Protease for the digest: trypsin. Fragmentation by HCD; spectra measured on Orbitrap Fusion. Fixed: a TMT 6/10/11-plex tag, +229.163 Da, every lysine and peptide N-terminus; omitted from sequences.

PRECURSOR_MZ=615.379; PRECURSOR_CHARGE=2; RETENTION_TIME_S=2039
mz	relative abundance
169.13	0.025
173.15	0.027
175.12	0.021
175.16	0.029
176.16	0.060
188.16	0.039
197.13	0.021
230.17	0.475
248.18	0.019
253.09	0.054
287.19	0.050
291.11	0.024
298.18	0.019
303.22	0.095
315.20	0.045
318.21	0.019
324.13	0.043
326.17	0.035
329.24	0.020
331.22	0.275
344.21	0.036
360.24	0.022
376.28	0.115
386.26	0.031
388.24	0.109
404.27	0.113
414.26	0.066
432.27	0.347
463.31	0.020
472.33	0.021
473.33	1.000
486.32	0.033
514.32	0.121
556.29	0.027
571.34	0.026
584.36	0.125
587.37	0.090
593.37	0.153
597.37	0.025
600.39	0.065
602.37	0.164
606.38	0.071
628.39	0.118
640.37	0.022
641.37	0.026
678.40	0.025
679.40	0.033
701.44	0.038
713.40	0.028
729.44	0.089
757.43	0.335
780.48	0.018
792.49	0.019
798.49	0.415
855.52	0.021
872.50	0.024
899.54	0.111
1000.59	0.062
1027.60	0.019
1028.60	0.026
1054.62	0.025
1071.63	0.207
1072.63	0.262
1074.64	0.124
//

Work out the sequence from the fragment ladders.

Converting the precursor at m/z 615.379 (2+) to neutral mass gives 1228.743 Da.

y ladder, read from the C-terminal end, beginning with water plus a proton (19.018):
y1 376.28: +357.26 = K(+229.16)
y2 473.33: +97.05 = P
y3 602.37: +129.04 = E
Delta (MH+ - last y): 627.38 = an unread stretch

b ladder as read from the N-terminus, with a proton (1.007) as the base:
b1 329.24: +328.23 = V with the terminal +229.16
b2 386.26: +57.02 = G
b4 628.39: +242.13 = a gap that fits E + L/I (order open)
b5 757.43: +129.04 = E
Last b ion to whole peptide (MH+, less water): 454.31 = a gap that fits K(+229.16) + P (order open)

Partial sequence: VG{242.13}EPK.

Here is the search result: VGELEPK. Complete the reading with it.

The gap of 242.13 is EL, calculated 242.127.
The whole peptide comes to 1228.743 Da, against 1228.743 measured.

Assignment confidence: strong, 85%
Identified fragments:
| m/z | ion |
|---|---|
| 230.17 | cleaved tag |
| 329.24 | b1+ |
| 376.28 | y1+ |
| 386.26 | b2+ |
| 473.33 | y2+ |
| 584.36 | y3-H2O+ |
| 600.39 | a4+ |
| 602.37 | y3+ |
| 606.38 | precursor-H2O++ |
| 628.39 | b4+ |
| 729.44 | a5+ |
| 757.43 | b5+ |